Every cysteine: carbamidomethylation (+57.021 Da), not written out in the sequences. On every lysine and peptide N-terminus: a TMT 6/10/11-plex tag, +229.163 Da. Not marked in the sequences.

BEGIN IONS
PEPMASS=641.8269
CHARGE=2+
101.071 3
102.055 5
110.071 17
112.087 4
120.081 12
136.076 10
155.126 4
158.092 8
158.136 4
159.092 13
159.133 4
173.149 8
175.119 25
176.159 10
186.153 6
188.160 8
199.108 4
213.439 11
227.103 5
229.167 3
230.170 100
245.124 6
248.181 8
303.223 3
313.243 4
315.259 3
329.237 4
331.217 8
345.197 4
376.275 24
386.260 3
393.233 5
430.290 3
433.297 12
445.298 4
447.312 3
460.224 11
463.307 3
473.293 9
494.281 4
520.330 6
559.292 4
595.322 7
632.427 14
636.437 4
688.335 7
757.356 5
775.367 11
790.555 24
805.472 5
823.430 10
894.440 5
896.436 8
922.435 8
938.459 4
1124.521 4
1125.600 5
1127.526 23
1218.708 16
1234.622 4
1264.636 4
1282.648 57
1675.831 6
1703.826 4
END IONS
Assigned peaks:
- 175.119: y1+
- 595.322: y5+
- 823.430: y7+
- 938.459: y8+
- 345.197: b1+
- 460.224: b2+
- 559.292: b3+
- 688.335: b4+
- 775.367: b5+
- 922.435: b6+
- 158.092: y1-NH3+
- 245.124: y2-NH3+
- 757.356: b5-H2O+
- 894.440: a6+
- 1282.648: parent+
- 102.055: imm(E)
- 112.087: imm(R-NH3)
- 120.081: imm(F)
- 230.170: tag ion
Proposed peptide: DDVESFVSR [99%]
Modifications: only the fixed ones | Calculated mass: 1281.6404 Da | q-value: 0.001 | From protein: Epidermal growth factor receptor kinase substrate 8-like protein 1 (EPS8L1, Q8TE68) | Location: 266-274 | Organism: Homo sapiens | Order taken from the database: V7-S8

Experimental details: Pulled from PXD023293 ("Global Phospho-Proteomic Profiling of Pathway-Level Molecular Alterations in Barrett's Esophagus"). Species: Homo sapiens. Sample details: material: esophageal biopsy; multiplexed: Barrett's esophagus, paired adjacent normal and non-Barrett's control biopsies. enzyme=trypsin. MS used: Q Exactive HF-X. Note that fragments of known charge are reported as if singly charged.